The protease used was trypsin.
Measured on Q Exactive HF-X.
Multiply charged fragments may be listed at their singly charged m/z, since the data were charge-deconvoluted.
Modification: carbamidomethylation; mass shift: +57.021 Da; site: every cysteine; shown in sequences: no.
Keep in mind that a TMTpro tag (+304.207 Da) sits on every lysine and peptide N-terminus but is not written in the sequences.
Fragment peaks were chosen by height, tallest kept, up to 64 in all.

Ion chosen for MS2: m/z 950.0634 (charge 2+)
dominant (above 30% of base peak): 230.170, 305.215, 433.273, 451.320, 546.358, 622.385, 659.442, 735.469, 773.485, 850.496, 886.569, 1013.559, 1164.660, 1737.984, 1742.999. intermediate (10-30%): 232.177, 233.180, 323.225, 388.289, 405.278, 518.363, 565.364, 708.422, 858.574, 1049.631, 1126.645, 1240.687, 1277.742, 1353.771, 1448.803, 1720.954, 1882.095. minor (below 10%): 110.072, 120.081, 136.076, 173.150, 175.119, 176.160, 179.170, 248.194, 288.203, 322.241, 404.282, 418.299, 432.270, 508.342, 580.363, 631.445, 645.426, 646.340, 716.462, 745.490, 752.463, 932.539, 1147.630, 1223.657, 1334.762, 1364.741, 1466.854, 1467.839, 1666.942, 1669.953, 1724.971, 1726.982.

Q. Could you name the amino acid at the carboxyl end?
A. That is lysine (K).

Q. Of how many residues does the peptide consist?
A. 11 residues long.

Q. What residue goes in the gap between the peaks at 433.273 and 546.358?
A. The spacing of 113.085 matches leucine or isoleucine (L/I), whose residue mass is 113.084.

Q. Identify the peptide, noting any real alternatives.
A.
* QILNIYDLGNK (0.99)

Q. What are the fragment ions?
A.
433.273	b(1)
546.358	b(2)
773.485	b(4)
451.320	y(1)
735.469	y(4)
1164.660	b(7)
886.569	b(5)
305.215	intact tag
622.385	y(3)
659.442	b(3)
1013.559	y(6)
850.496	y(5)
1240.687	y(8)
565.364	y(2)
1353.771	y(9)
1277.742	b(8)
1049.631	b(6)
405.278	a(1)
1126.645	y(7)
518.363	a(2)
1448.803	b(10)
858.574	a(5)
1334.762	b(9)
1466.854	y(10)
136.076	immonium Y
745.490	a(4)
631.445	a(3)
1147.630	b(7)-NH3
1223.657	y(8)-NH3

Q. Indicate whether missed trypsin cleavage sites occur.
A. Missed cleavages: none.